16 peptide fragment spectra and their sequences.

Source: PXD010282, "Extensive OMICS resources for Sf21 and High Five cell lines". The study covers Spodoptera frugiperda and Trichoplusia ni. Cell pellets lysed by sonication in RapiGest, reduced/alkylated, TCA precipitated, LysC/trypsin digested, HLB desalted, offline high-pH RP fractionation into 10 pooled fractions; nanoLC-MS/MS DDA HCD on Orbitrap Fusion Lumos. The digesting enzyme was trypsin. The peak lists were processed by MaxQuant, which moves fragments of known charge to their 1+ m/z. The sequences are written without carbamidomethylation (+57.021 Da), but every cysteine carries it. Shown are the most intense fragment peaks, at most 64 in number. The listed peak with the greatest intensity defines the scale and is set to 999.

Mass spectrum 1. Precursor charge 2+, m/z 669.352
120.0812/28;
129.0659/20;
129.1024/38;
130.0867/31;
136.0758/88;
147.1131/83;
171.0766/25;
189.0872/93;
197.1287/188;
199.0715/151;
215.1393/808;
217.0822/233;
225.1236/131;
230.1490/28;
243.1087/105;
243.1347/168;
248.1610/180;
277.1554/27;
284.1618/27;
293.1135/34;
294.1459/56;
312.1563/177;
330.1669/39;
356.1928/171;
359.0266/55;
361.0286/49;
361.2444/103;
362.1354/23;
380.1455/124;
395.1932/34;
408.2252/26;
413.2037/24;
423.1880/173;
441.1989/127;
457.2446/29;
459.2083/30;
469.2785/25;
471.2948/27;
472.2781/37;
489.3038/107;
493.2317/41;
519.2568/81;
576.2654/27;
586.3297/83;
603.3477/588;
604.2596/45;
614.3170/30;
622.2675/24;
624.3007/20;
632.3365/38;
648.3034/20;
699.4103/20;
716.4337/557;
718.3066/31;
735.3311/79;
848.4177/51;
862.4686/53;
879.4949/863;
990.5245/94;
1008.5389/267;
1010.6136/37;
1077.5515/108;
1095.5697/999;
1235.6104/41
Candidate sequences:
#1 ELSEYINQITK | 99%
Matched intensity: 86%
Measured neutral mass: 1336.689 Da
Fragment annotation: 147.11: y1 | 248.16: y2 | 361.24: y3 | 489.30: y4 | 603.35: y5 | 716.43: y6 | 879.49: y7 | 1008.54: y8 | 1095.57: y9 | 243.13: b2 | 330.17: b3 | 459.21: b4 | 622.27: b5 | 129.10: y1-18 | 130.09: y1-17 | 230.15: y2-18 | 471.29: y4-18 | 472.28: y4-17 | 699.41: y6-17 | 862.47: y7-17 | 990.52: y8-18 | 1077.55: y9-18 | 225.12: b2-18 | 312.16: b3-18 | 441.20: b4-18 | 604.26: b5-18 | 215.14: a2 | 189.09: int(SE-28) | 199.07: int(SE-18) | 217.08: int(SE) | 243.11: int(NQ) | 277.16: int(YI) | 293.11: int(EY) | 356.19: int(INQ) | 362.14: int(SEY-18) | 380.15: int(SEY) | 457.24: int(NQIT) | 469.28: int(INQI) | 493.23: int(LSEY) | 519.26: int(YINQ) | 136.08: Imm-Y

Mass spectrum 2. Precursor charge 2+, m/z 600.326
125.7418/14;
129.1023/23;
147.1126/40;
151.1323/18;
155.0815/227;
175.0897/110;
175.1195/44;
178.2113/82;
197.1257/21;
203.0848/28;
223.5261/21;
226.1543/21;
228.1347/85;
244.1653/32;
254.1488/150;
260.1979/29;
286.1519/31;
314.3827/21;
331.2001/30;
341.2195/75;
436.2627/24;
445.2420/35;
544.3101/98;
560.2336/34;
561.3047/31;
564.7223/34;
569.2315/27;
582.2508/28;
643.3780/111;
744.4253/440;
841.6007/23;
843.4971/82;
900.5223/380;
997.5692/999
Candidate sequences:
#1 MAPGVTVVNSPK | 99%
Matched intensity: 81%
Measured neutral mass: 1198.637 Da
Fragment annotation: 147.11: y1 | 244.17: y2 | 331.20: y3 | 445.24: y4 | 544.31: y5 | 643.38: y6 | 744.43: y7 | 843.50: y8 | 900.52: y9 | 997.57: y10 | 203.08: b2 | 129.10: y1-18 | 226.15: y2-18 | 175.09: a2 | 155.08: int(PG) | 254.15: int(PGV)

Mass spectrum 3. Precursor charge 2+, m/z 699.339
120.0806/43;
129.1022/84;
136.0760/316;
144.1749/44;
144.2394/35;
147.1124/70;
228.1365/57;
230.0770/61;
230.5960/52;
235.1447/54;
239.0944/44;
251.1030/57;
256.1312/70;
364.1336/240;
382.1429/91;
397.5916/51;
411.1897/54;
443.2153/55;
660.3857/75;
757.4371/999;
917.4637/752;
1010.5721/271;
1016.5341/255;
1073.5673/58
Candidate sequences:
#1 MSYVCPPQFIR | 90%
Matched intensity: 73%
Measured neutral mass: 1396.663 Da
Fragment annotation: 660.39: y5 | 757.44: y6 | 917.46: y7 | 1016.53: y8 | 382.14: b3 | 364.13: b3-18 | 251.10: int(SY) | 120.08: Imm-F | 136.08: Imm-Y

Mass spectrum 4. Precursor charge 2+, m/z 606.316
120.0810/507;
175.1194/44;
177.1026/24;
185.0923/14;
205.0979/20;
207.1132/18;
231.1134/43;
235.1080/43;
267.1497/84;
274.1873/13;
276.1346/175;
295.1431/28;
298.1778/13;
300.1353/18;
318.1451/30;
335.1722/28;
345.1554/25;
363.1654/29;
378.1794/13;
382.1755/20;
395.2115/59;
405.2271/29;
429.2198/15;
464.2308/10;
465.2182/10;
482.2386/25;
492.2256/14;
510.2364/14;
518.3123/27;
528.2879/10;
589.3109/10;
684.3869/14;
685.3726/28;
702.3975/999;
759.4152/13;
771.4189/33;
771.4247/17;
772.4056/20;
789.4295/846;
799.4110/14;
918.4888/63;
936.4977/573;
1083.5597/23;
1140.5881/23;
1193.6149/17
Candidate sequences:
#1 AGFFSPSLMVR | 99%
Matched intensity: 92%
Measured neutral mass: 1210.617 Da
Fragment annotation: 175.12: y1 | 274.19: y2 | 405.23: y3 | 518.31: y4 | 702.40: y6 | 789.43: y7 | 936.50: y8 | 1083.56: y9 | 1140.59: y10 | 276.13: b3 | 510.24: b5 | 684.39: y6-18 | 685.37: y6-17 | 771.42: y7-18 | 772.41: y7-17 | 918.49: y8-18 | 492.23: b5-18 | 482.24: a5 | 177.10: int(GF-28) | 185.09: int(SP) | 205.10: int(GF) | 207.11: int(FS-28) | 235.11: int(FS) | 267.15: int(FF-28) | 295.14: int(FF) | 298.18: int(PSL) | 382.18: int(FFS) | 429.22: int(PSLM) | 528.29: int(PSLMV) | 120.08: Imm-F

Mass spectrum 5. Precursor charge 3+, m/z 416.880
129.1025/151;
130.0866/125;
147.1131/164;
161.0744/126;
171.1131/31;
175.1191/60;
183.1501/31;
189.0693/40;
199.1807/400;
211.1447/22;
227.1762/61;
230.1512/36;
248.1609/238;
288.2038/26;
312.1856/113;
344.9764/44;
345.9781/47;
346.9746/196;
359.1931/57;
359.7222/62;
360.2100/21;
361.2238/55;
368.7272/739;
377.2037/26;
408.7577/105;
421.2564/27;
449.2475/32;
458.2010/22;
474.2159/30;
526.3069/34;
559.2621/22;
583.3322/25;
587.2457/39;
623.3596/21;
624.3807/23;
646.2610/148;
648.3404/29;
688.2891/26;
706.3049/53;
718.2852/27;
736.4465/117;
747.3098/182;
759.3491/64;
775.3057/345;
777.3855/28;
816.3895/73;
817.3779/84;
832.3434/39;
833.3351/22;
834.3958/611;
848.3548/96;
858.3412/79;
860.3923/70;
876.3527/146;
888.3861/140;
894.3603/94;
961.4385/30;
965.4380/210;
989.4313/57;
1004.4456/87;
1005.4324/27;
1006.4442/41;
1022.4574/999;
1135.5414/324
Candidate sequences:
#1 LLGMGERDETK | 99%
Matched intensity: 52%
Measured neutral mass: 1247.618 Da
Fragment annotation: 147.11: y1 | 248.16: y2 | 377.20: y3 | 834.40: y7 | 965.44: y8 | 1022.46: y9 | 1135.54: y10 | 227.18: b2 | 129.10: y1-18 | 130.09: y1-17 | 230.15: y2-18 | 359.19: y3-18 | 474.22: y4-18 | 816.39: y7-18 | 817.38: y7-17 | 1004.45: y9-18 | 1005.43: y9-17 | 199.18: a2 | 161.07: int(GM-28) | 171.11: int(LG) | 189.07: int(GM) | 458.20: int(GERD)

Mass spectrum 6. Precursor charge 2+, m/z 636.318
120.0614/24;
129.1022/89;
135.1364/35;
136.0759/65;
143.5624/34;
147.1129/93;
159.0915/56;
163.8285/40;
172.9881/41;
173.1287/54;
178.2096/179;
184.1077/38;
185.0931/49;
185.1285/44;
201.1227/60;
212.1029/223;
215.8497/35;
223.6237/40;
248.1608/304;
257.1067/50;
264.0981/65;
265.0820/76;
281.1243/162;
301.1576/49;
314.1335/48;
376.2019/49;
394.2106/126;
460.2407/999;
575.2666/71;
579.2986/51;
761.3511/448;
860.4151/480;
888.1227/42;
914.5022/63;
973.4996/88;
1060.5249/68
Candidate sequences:
#1 NPSIVWDPDTK | 99%
Matched intensity: 79%
Measured neutral mass: 1270.621 Da
Fragment annotation: 147.11: y1 | 248.16: y2 | 460.24: y4 | 575.27: y5 | 761.35: y6 | 860.42: y7 | 973.50: y8 | 1060.52: y9 | 579.30: y10(2+) | 212.10: b2 | 129.10: y1-18 | 281.12: b3-18 | 394.21: b4-18 | 184.11: a2 | 173.13: int(SI-28) | 185.09: int(PS) | 201.12: int(SI) | 314.13: int(PDT) | 159.09: Imm-W

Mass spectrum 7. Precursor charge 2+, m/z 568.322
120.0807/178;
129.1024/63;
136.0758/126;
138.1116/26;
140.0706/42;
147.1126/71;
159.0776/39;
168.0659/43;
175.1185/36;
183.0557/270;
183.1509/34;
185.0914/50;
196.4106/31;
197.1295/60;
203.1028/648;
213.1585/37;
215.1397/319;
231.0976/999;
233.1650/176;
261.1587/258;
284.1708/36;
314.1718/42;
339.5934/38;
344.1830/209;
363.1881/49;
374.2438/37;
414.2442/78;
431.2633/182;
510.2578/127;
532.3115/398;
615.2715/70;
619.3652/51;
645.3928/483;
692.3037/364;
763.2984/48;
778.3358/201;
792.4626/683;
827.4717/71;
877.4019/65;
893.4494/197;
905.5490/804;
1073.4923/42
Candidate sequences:
#1 TELFLTGLNK | 99%
Matched intensity: 70%
Measured neutral mass: 1134.629 Da
Fragment annotation: 147.11: y1 | 261.16: y2 | 374.24: y3 | 431.26: y4 | 532.31: y5 | 645.39: y6 | 792.46: y7 | 905.55: y8 | 231.10: b2 | 344.18: b3 | 129.10: y1-18 | 203.10: a2 | 159.08: int(TG) | 197.13: int(LT-18) | 215.14: int(LT) | 120.08: Imm-F

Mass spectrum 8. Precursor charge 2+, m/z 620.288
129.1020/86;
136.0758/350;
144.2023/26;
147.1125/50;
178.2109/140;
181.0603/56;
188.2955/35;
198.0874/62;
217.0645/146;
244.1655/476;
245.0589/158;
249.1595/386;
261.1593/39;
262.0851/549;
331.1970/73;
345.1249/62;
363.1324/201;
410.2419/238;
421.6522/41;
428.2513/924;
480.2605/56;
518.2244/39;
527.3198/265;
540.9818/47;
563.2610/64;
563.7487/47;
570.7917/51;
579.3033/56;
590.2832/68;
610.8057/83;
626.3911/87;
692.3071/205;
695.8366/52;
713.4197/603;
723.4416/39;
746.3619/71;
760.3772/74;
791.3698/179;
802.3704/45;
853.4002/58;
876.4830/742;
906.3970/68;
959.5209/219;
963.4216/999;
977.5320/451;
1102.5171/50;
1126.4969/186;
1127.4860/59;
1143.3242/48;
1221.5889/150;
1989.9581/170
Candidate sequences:
#1 LYGDVEMAEGR | 99%
Matched intensity: 26%
Measured neutral mass: 1238.561 Da
Fragment annotation: 563.26: y5 | 692.31: y6 | 791.37: y7 | 906.40: y8 | 963.42: y9 | 1126.50: y10 | 563.75: y10(2+) | 249.16: a2 | 136.08: Imm-Y

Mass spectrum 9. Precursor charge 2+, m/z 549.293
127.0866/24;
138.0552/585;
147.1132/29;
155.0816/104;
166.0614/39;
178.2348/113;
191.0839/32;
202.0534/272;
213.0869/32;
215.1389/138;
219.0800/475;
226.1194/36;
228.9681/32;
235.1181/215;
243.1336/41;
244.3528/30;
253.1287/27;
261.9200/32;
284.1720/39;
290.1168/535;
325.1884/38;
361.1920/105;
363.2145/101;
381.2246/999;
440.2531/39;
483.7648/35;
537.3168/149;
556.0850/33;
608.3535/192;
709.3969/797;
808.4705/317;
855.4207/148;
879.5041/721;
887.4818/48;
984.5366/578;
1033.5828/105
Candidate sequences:
#1 AM(+15.99)AVTAGVPHK | 99%
Matched intensity: 67%
Measured neutral mass: 1096.571 Da
Fragment annotation: 147.11: y1 | 284.17: y2 | 381.22: y3 | 537.32: y5 | 608.35: y6 | 709.40: y7 | 808.47: y8 | 879.50: y9 | 440.25: y9(2+) | 219.08: b2 | 290.12: b3 | 363.21: y3-18 | 155.08: b2-64 | 226.12: b3-64 | 325.19: b4-64 | 191.08: a2 | 235.12: int(PH)

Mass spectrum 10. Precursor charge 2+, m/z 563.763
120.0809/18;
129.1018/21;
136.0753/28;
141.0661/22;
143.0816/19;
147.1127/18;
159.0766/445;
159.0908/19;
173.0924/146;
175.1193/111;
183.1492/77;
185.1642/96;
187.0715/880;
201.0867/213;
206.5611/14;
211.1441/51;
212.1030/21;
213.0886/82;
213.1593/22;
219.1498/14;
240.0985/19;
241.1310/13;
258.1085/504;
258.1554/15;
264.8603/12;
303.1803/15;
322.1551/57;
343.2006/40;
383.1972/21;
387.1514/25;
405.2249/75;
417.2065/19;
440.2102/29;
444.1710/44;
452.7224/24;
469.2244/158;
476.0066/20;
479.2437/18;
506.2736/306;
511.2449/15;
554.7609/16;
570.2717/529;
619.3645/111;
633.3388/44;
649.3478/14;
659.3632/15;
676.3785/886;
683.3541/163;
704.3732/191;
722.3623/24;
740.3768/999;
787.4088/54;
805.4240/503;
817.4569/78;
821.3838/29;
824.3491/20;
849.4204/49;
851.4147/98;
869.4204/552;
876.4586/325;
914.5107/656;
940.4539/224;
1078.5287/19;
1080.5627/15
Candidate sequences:
#1 DAAEGLTFM(+15.99)R | 99%
Matched intensity: 79%
Measured neutral mass: 1125.511 Da
Fragment annotation: 175.12: y1 | 322.16: y2 | 469.22: y3 | 570.27: y4 | 683.35: y5 | 740.38: y6 | 869.42: y7 | 940.45: y8 | 187.07: b2 | 258.11: b3 | 387.15: b4 | 444.17: b5 | 258.16: y2-64 | 405.22: y3-64 | 506.27: y4-64 | 676.38: y6-64 | 722.36: y6-18 | 805.42: y7-64 | 851.41: y7-18 | 876.46: y8-64 | 240.10: b3-18 | 159.08: a2 | 554.76: prec-18(2+) | 143.08: int(AA) | 173.09: int(AE-28) | 201.09: int(AE) | 120.08: Imm-F

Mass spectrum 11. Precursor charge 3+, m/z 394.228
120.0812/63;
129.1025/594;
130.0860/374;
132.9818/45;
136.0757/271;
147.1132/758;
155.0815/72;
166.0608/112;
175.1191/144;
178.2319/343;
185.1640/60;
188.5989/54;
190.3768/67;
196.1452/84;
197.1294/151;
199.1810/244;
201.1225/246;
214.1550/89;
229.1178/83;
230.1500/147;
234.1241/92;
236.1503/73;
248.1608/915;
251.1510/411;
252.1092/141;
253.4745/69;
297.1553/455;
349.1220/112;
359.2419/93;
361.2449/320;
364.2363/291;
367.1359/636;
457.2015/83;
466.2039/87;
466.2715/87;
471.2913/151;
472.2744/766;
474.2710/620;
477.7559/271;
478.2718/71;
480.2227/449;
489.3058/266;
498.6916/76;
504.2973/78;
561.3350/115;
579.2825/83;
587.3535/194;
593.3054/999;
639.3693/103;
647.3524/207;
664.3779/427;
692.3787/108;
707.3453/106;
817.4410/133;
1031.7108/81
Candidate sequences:
#1 LLHNDVQITK | 99%
Matched intensity: 70%
Measured neutral mass: 1179.662 Da
Fragment annotation: 147.11: y1 | 248.16: y2 | 361.24: y3 | 489.31: y4 | 817.44: y7 | 477.76: y8(2+) | 364.24: b3 | 478.27: b4 | 593.31: b5 | 297.16: b5(2+) | 692.38: b6 | 129.10: y1-18 | 130.09: y1-17 | 230.15: y2-18 | 471.29: y4-18 | 472.27: y4-17 | 236.15: y4-18(2+) | 199.18: a2 | 664.38: a6 | 251.15: int(LH) | 252.11: int(HN) | 367.14: int(HND) | 457.20: int(NDVQ) | 466.20: int(HNDV) | 480.22: int(LHND)

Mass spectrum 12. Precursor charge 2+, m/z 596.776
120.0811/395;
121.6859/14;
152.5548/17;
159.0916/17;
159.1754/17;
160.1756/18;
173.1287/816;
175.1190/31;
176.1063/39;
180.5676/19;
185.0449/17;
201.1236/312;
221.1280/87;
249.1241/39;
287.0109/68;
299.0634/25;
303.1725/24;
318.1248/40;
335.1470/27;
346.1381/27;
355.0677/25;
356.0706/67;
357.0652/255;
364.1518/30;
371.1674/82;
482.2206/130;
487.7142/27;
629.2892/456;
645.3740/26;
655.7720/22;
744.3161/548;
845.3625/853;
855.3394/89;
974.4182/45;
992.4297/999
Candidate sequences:
#1 SLFTDFFCR | 99%
Matched intensity: 85%
Measured neutral mass: 1191.537 Da
Fragment annotation: 175.12: y1 | 335.15: y2 | 482.22: y3 | 629.29: y4 | 744.32: y5 | 845.36: y6 | 992.43: y7 | 201.12: b2 | 318.12: y2-17 | 364.15: y5-17(2+) | 974.42: y7-18 | 487.71: y7-18(2+) | 173.13: a2 | 221.13: int(FT-28) | 249.12: int(FT) | 120.08: Imm-F

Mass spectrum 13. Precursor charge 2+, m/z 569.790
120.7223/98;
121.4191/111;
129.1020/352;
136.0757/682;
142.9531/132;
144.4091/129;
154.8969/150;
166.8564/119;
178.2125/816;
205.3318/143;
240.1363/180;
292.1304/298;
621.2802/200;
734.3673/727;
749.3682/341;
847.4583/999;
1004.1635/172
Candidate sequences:
#1 YQIISETER | 90%
Matched intensity: 51%
Measured neutral mass: 1137.565 Da
Fragment annotation: 621.28: y5 | 847.46: y7 | 292.13: b2 | 734.37: b6 | 136.08: Imm-Y

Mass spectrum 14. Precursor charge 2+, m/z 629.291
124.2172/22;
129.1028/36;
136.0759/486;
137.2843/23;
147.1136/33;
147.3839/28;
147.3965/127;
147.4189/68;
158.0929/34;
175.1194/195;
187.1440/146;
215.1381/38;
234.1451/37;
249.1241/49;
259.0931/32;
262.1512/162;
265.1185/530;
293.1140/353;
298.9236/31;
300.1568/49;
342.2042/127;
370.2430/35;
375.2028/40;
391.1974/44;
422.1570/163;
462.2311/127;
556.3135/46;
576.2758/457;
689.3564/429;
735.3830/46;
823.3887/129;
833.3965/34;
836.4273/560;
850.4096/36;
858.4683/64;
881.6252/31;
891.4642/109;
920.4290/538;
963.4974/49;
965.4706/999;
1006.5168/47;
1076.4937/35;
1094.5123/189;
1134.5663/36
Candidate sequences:
#1 YEEFLNAESR | 99%
Matched intensity: 71%
Measured neutral mass: 1256.567 Da
Fragment annotation: 175.12: y1 | 262.15: y2 | 391.20: y3 | 462.23: y4 | 576.28: y5 | 689.36: y6 | 836.43: y7 | 965.47: y8 | 1094.51: y9 | 293.11: b2 | 422.16: b3 | 158.09: y1-17 | 1076.49: y9-18 | 265.12: a2 | 259.09: int(EE) | 375.20: int(FLN) | 136.08: Imm-Y

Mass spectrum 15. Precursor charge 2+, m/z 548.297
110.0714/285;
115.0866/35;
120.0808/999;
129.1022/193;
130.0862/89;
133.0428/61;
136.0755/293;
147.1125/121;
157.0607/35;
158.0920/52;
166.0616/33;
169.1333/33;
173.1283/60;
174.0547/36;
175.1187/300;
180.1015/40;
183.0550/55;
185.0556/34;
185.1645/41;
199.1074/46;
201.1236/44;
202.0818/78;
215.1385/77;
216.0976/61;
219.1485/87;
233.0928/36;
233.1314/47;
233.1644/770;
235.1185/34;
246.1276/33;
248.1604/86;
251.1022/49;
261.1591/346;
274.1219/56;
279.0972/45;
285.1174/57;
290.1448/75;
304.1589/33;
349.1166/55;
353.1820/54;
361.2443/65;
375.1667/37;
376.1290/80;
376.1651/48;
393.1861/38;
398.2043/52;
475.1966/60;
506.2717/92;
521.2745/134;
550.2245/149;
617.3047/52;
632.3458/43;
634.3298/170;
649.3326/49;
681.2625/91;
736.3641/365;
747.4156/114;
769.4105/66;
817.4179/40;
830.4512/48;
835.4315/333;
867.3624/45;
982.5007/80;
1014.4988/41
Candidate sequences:
#1 LFVSQCLTK | 99%
Matched intensity: 57%
Measured neutral mass: 1094.579 Da
Fragment annotation: 147.11: y1 | 248.16: y2 | 361.24: y3 | 521.27: y4 | 649.33: y5 | 736.36: y6 | 835.43: y7 | 982.50: y8 | 261.16: b2 | 129.10: y1-18 | 130.09: y1-17 | 817.42: y7-18 | 233.16: a2 | 215.14: int(LT) | 216.10: int(SQ) | 246.13: int(CL-28) | 274.12: int(CL) | 375.17: int(CLT) | 376.13: int(SQC) | 475.20: int(VSQC) | 120.08: Imm-F | 133.04: Imm-C(cam)

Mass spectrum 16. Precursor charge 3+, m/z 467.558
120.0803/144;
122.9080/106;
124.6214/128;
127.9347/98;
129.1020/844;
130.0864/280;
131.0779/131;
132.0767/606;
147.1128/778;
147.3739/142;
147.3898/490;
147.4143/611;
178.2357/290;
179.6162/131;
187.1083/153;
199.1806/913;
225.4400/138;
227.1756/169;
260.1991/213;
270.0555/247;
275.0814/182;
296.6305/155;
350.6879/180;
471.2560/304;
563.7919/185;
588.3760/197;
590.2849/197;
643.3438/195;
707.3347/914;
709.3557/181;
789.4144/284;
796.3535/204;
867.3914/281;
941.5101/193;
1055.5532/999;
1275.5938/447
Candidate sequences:
#1 NCANTDHGSALLK | 99%
Matched intensity: 36%
Measured neutral mass: 1399.652 Da
Fragment annotation: 147.11: y1 | 260.20: y2 | 588.38: y6 | 941.51: y9 | 471.26: y9(2+) | 1055.55: y10 | 563.79: y11(2+) | 275.08: b2 | 129.10: y1-18 | 130.09: y1-17